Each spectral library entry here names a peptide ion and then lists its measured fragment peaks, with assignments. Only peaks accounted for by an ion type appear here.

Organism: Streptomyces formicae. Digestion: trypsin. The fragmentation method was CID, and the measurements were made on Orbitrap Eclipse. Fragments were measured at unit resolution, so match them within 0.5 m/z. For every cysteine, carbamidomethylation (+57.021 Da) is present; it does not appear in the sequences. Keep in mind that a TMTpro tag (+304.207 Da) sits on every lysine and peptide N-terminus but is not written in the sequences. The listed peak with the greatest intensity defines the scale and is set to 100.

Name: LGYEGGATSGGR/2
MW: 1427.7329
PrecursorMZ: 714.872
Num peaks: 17
376.29 5 y4
390.31 6 a1
418.30 20 b1
638.52 5 b3
662.41 100 y8
705.89 56 prec-H2O²⁺
767.46 22 b4
791.31 6 y9
824.48 3 b5
881.46 3 b6
952.48 7 b7
954.46 5 y10
993.54 7 y11-H2O
1011.43 43 y11
1012.38 4 y11 13C
1053.49 5 b8
1140.67 5 b9
How sure: secure, 99%

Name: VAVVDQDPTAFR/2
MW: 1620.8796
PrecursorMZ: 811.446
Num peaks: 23
305.18 2 y2-NH3
404.24 9 b1
475.34 6 b2
573.28 2 y5-H2O
574.43 10 b3
591.35 100 y5
592.29 9 y5 13C
673.48 9 b4
788.50 27 b5
789.42 6 b5 13C
802.45 4 prec-H2O²⁺
834.42 21 y7
835.36 2 y7 13C
916.50 2 b6
949.50 4 y8
1030.63 2 y9-H2O
1031.61 86 b7
1048.46 8 y9
1049.44 1 y9 13C
1147.58 6 y10
1148.52 1 y10 13C
1218.62 22 y11
1219.63 5 y11 13C
How sure: secure, 99%

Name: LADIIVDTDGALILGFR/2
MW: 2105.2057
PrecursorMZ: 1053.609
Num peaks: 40
390.34 8 a1
418.32 20 b1
489.36 9 b2
492.27 4 y4
604.39 64 b3
689.48 5 a4
717.52 47 b4
789.48 2 y7
802.48 2 a5
828.50 3 y8-H2O
829.46 5 y8-NH3
830.54 49 b5
846.52 100 y8
847.48 8 y8 13C
929.62 37 b6
930.47 3 b6 13C
961.49 6 y9
1026.56 5 b7-H2O
1044.65 12 b7
1062.62 56 y10
1063.58 12 y10 13C
1145.60 4 b8
1177.62 43 y11
1178.57 7 y11 13C
1258.75 3 y12-H2O
1260.67 61 b9
1261.72 9 b9 13C
1276.71 54 y12
1388.73 12 b11
1389.75 52 y13
1501.77 12 b12
1502.83 74 y14
1615.05 6 b13
1615.96 3 b13 13C
1617.89 32 y15
1618.87 8 y15 13C
1688.92 41 y16
1689.86 11 y16 13C
1728.00 7 b14
1932.04 4 b16
How sure: secure, 99%